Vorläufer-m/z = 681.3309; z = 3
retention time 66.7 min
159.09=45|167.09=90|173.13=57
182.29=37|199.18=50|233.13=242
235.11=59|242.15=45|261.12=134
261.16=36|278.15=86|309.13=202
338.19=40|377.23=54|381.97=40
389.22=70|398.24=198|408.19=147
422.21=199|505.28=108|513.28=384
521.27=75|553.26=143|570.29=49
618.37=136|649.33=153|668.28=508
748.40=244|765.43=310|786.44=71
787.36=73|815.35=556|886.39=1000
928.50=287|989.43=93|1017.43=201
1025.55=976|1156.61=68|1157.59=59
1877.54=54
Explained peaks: 886.39 = b7 | 1025.55 = y8 | 815.35 = b6 | 668.28 = b5 | 513.28 = y8^2+ | 765.43 = y6 | 928.50 = y7 | 748.40 = y6-NH3 | 233.13 = int. PY-CO | 309.13 = b2 | 1017.43 = b8 | 422.21 = b3 | 649.33 = int. PYFIQ | 408.19 = int. PYF | 553.26 = b4 | 618.37 = y5 | 261.12 = int. PY | 505.28 = y4 | 989.43 = a8 | 167.09 = a1 | 278.15 = y2 | 521.27 = int. PYFI | 787.36 = a6 | 389.22 = int. FIQ | 377.23 = y3 | 242.15 = int. IQ
Peptide call: [Carbamidomethyl]-HNIMDFAMPYFIQVMK
Probability correct: 0.45
Could also be: H[Carbamidomethyl]NIMDFAMPYFIQVMK [0.30]; something else [0.25]
The doubt is over which residue is modified.
Measured neutral mass: 2040.971 Da

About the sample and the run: This one is from Homo sapiens. Experimental condition: strain: HEK-293T; material: cells; genotype: Flag-CDK4 overexpression; treatment: anti-Flag immunoprecipitation; time: 48 h after transfection; extract: Flag M2-agarose pull-down, SDS-PAGE. For digestion, trypsin was used. Mass spectrometer: Orbitrap Fusion Lumos. Fragmentation method: HCD.